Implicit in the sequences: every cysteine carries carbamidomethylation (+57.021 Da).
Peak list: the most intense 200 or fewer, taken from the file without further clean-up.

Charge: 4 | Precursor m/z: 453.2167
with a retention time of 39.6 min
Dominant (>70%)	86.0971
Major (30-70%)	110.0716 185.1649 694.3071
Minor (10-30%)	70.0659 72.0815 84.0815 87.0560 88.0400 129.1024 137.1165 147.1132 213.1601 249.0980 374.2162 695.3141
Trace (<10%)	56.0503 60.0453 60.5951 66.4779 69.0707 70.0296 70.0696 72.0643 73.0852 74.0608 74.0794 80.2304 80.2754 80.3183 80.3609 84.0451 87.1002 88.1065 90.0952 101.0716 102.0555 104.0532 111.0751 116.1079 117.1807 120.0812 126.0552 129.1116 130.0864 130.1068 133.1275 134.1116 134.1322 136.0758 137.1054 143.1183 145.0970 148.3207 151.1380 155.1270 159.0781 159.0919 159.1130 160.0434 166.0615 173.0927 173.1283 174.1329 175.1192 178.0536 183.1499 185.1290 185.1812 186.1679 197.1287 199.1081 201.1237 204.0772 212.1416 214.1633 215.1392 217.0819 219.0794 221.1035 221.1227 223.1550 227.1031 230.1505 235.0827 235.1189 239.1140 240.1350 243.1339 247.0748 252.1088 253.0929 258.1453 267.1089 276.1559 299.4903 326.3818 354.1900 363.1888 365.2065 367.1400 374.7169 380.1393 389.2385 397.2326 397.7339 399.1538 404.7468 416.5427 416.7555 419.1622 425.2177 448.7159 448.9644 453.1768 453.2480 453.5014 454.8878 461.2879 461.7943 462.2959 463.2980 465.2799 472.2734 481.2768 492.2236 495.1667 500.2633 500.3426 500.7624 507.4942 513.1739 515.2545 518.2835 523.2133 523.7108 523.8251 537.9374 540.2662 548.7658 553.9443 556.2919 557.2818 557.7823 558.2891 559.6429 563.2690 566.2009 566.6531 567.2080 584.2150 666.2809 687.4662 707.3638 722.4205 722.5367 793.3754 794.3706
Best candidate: EHMDAINHDTKELEK
ID confidence: 99%
PTMs: none | Share of listed intensity explained: 48% | Backbone bonds with an ion: 10 of 14 | Protein match: Structural maintenance of chromosomes protein 3 (SMC3, Q9UQE7) | Position in protein: 910-924 | Stretches of unproven order: E1-H2, M3-D4, H8-D9, T10-K11
Annotation: 74.06 [y1 2+] | 84.05 [Imm-E-H2O] | 84.08 [Imm-K-NH3] | 86.10 [Imm-L/I] | 87.06 [Imm-N] | 87.10 [Imm-L/I 13C] | 88.04 [Imm-D] | 102.06 [a1] | 104.05 [Imm-M] | 110.07 [Imm-H] | 111.08 [Imm-H 13C] | 129.10 [y1-H2O] | 130.09 [y1-NH3] | 130.11 [y1-H2O 13C] | 147.11 [y1] | 239.11 [a2] | 249.10 [b2-H2O] | 258.15 [y2-H2O] | 267.11 [b2] | 276.16 [y2] | 365.21 [y6-H2O 2+] | 367.14 [int. NHD] | 374.22 [y6 2+] | 374.72 [y6 2+ 13C] | 380.14 [b3-H2O] | 389.24 [y3] | 448.72 [precursor-H2O 4+] | 448.96 [precursor-NH3 4+] | 495.17 [b4-H2O] | 500.26 [y8 2+] | 500.76 [y8 2+ 13C] | 513.17 [b4] | 515.25 [y13 3+] | 518.28 [y4] | 523.21 [b9-H2O 2+] | 523.71 [b9-H2O 2+ 13C] | 548.77 [y9-NH3 2+] | 557.28 [y9 2+] | 557.78 [y9 2+ 13C] | 566.20 [b5-H2O] | 567.21 [b5-H2O 13C] | 584.22 [b5]

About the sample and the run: Sample organism: Homo sapiens. Recorded for this sample: strain: U2OS; material: cells; method: SILAC labelling, Q Exactive. Enzymatic digestion was performed using trypsin. Fragmentation: HCD.